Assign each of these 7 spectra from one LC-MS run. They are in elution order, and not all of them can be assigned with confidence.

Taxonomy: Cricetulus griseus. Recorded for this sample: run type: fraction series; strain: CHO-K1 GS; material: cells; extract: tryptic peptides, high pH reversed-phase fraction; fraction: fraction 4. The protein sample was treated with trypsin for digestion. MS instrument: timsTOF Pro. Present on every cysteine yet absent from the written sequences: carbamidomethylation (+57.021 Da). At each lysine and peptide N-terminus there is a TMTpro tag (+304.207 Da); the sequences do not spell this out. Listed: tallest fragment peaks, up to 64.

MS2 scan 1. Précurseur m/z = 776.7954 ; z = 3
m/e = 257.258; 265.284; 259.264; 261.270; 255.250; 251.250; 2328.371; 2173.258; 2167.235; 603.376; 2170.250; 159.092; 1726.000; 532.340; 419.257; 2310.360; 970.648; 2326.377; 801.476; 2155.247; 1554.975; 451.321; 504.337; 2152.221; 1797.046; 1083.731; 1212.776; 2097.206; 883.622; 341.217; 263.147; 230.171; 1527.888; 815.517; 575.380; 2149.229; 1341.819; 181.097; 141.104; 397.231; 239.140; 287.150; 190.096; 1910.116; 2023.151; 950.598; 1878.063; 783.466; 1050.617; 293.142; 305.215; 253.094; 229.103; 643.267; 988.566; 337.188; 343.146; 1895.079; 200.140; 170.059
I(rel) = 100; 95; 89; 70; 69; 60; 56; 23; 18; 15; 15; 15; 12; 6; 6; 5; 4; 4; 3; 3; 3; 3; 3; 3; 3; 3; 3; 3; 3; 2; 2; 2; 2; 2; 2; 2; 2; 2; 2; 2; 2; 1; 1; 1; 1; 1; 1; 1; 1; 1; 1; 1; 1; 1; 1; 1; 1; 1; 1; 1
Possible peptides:
#1 NLAPTWEELSKK | 90%
Monoisotopic mass: 2327.3671 Da | Matched intensity: 20% | Residues the ladder does not order: P4-T5
Fragment assignments: 159.092 is immonium W; 305.215 is cleaved tag; 419.257 is b1; 451.321 is y1; 504.337 is a2; 532.340 is b2; 575.380 is a3; 603.376 is b3; 783.466 is b5-H2O; 801.476 is b5; 883.622 is y2; 970.648 is y3; 1083.731 is y4; 1212.776 is y5; 1341.819 is y6; 1527.888 is y7; 1726.000 is y9; 1797.046 is y10; 1878.063 is b11; 1910.116 is y11; 2328.371 is prec

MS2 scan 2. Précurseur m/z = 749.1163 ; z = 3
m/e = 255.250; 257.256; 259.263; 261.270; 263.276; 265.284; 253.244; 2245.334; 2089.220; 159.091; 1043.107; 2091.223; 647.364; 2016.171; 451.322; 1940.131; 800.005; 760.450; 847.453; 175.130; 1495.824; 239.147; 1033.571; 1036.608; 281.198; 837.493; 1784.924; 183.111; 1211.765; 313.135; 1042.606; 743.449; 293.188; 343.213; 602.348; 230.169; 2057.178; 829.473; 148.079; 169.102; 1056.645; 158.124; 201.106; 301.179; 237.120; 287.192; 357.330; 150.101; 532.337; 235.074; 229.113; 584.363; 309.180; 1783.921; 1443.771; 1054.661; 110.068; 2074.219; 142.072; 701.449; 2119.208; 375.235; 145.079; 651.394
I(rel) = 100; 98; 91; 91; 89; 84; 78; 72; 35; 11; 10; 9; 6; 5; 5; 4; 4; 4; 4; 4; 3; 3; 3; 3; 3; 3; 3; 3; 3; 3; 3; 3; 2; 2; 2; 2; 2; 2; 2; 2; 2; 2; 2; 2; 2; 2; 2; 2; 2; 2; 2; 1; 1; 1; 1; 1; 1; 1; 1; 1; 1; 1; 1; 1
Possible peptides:
#1 NLDLSWSELKK | 90%
Monoisotopic mass: 2244.3300 Da | Matched intensity: 12% | Protein: Nuclear pore complex protein Nup160 (Nup160, A0A8C2MZK6) | Residues the ladder does not order: N1-L2, S5-W6, S7-K10
Fragment assignments: 159.091 is immonium W; 451.322 is y1; 532.337 is b2; 647.364 is b3; 743.449 is y7^2+; 760.450 is b4; 800.005 is y8^2+; 829.473 is b5-H2O; 1033.571 is b6; 2245.334 is prec

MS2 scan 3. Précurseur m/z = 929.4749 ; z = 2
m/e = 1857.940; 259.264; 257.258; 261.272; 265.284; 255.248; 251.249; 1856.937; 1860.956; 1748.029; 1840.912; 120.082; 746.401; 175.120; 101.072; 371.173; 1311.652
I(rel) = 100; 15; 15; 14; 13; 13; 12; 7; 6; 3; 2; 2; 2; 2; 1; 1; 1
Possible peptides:
#1 CGQMIFAQALVCR | 90%
Monoisotopic mass: 1856.9384 Da | Matched intensity: 52% | Residues the ladder does not order: C1-A7, Q8-A9, L10-C12
Fragment assignments: 101.072 is immonium Q; 120.082 is immonium F; 175.120 is y1; 746.401 is y6; 1311.652 is b9; 1857.940 is prec

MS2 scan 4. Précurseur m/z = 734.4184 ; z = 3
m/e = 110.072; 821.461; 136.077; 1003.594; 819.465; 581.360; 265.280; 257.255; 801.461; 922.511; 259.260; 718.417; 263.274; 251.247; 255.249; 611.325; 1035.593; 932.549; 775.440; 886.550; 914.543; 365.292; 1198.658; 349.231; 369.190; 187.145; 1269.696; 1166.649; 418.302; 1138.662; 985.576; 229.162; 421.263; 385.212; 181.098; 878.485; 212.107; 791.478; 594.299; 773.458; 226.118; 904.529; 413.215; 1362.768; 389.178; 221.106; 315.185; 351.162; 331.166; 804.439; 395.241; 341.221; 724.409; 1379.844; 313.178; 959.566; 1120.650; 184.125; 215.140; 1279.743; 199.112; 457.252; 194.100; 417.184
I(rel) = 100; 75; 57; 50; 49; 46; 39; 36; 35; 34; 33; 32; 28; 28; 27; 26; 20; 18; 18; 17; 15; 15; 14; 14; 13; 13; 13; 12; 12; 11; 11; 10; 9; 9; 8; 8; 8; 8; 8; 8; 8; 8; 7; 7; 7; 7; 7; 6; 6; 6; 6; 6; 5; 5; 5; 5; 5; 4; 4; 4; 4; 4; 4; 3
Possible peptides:
#1 IYHTIAYLTPLPQPNR | 99%
Monoisotopic mass: 2200.2329 Da | Matched intensity: 63% | Residues the ladder does not order: P12-R16
Fragment assignments: 110.072 is immonium H; 136.077 is immonium Y; 187.145 is int. TI-CO; 215.140 is int. TI; 226.118 is int. PQ; 369.190 is y3-NH3; 418.302 is b1; 581.360 is b2; 594.299 is y5-NH3; 611.325 is y5; 718.417 is b3; 724.409 is y6; 791.478 is a4; 801.461 is b4-H2O; 804.439 is y7-NH3; 819.465 is b4; 821.461 is y7; 914.543 is b5-H2O; 922.511 is y8; 932.549 is b5; 985.576 is b6-H2O; 1003.594 is b6; 1035.593 is y9; 1138.662 is a7; 1166.649 is b7; 1198.658 is y10; 1269.696 is y11; 1279.743 is b8; 1362.768 is b9-H2O

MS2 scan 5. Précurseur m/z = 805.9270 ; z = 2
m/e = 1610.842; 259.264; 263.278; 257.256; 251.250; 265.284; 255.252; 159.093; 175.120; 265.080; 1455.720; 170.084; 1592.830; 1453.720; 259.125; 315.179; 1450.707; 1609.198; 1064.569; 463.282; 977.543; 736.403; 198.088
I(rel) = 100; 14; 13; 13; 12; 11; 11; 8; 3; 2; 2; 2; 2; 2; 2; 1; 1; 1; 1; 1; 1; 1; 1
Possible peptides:
#1 SAICIQSWWR | 90%
Monoisotopic mass: 1609.8360 Da | Matched intensity: 56% | Protein: Unconventional myosin-Ic (Myo1c, A0A8C2M4C8) | Residues the ladder does not order: S1-A2, I3-C4, I5-Q6
Fragment assignments: 159.093 is immonium W; 175.120 is y1; 463.282 is b2; 736.403 is b4; 977.543 is b6; 1064.569 is b7; 1610.842 is prec

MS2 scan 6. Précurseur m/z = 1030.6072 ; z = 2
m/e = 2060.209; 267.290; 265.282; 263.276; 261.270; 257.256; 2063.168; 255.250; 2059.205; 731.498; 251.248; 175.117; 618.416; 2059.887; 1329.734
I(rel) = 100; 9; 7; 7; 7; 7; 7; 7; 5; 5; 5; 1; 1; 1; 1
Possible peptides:
#1 LSIIPQEPVLFSGTVR | 60%
Fragment assignments: 175.117 is y1; 618.416 is b3; 731.498 is b4; 1329.734 is y12; 2060.209 is prec

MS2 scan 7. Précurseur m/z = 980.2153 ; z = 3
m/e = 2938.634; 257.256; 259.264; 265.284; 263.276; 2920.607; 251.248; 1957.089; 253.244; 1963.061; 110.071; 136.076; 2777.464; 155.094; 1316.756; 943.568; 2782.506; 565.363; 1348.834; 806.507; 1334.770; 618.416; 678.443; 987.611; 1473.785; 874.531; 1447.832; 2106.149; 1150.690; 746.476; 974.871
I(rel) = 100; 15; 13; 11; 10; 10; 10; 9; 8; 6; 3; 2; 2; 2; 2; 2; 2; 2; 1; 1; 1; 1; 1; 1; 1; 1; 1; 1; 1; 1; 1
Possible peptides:
#1 TLVQQLYTTLCIEQHQLNK | 90%
Monoisotopic mass: 2937.6243 Da | Matched intensity: 53% | Residues the ladder does not order: T1-V3, T8-L10, C11-Q14, N18-K19
Fragment assignments: 110.071 is immonium H; 136.076 is immonium Y; 565.363 is y2; 618.416 is b3; 678.443 is y3; 746.476 is b4; 806.507 is y4; 874.531 is b5; 943.568 is y5; 987.611 is b6; 1150.690 is b7; 1334.770 is b9-H2O; 1473.785 is y9; 2938.634 is prec